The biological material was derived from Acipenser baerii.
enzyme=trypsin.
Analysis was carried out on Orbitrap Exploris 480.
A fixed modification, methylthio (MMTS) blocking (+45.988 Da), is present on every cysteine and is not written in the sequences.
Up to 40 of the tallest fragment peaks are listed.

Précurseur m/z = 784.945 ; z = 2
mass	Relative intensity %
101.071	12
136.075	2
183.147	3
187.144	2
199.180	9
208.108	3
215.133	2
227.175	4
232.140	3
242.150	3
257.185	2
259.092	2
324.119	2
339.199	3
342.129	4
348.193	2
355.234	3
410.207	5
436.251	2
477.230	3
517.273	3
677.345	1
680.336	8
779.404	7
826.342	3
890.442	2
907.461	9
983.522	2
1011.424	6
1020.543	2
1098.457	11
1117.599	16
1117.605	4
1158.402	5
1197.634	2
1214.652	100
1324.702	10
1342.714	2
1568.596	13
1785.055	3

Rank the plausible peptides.
LIQPPIQVYGVEGR (confident, 99%)

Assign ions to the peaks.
[(1214.65, "y11"), (1117.60, "y10"), (101.07, "imm(Q)"), (1324.70, "y12-H2O"), (199.18, "a2"), (907.46, "y8"), (680.34, "y6"), (779.40, "y7"), (227.18, "b2"), (242.15, "IQ internal"), (517.27, "y5"), (232.14, "y2"), (355.23, "b3"), (1342.71, "y12"), (1020.54, "y9"), (1197.63, "y11-NH3"), (136.08, "imm(Y)"), (890.44, "y8-NH3")]

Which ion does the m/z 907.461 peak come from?
Assignment for m/z 907.461: y8, i.e. the last 8 residues (QVYGVEGR), charge 1+.